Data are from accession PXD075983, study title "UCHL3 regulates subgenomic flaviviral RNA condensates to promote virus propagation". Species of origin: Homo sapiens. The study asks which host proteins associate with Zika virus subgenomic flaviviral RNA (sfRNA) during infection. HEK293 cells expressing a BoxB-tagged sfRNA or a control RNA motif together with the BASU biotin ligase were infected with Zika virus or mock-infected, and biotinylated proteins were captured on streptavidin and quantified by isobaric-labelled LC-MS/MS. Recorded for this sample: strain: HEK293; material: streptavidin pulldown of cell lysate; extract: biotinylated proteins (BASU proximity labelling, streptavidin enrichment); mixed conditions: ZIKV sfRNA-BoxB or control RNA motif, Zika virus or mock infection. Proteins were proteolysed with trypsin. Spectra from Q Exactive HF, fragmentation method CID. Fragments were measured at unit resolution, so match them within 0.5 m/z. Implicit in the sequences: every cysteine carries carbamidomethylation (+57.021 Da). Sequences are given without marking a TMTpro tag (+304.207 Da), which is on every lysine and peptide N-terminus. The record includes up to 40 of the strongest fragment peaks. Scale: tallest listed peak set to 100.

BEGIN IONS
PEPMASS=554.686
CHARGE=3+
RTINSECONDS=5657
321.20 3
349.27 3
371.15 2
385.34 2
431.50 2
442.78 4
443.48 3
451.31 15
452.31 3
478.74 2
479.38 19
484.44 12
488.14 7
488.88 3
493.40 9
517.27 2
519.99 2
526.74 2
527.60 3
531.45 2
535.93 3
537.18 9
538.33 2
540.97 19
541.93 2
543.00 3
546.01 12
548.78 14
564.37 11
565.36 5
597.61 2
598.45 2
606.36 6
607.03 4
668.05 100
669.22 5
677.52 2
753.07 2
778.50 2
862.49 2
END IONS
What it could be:
1) LLHTDTLLK: 99%
Mods: only the fixed ones | Formula: C64[13C]14H134N14[15N]4O20 | Theoretical neutral mass: 1661.0373 Da | Explained intensity: 69% | Bonds covered: 7 of 8 | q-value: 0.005 | Source protein: E3 ISG15--protein ligase HERC5 (HERC5, Q9UII4) | Protein's organism: Homo sapiens | Neutral mass: 1661.036 Da
Identified fragments: 385.34 is b4(2+), 442.78 is b5(2+), 451.31 is y1, 452.31 is y1 M+1, 484.44 is b6-H2O(2+), 493.40 is b6(2+), 531.45 is b2, 540.97 is b7-H2O(2+), 548.78 is prec-H2O(3+), 564.37 is y2, 565.36 is y2 M+1, 606.36 is b8(2+), 668.05 is b3, 669.22 is b3 M+1, 677.52 is y3, 778.50 is y4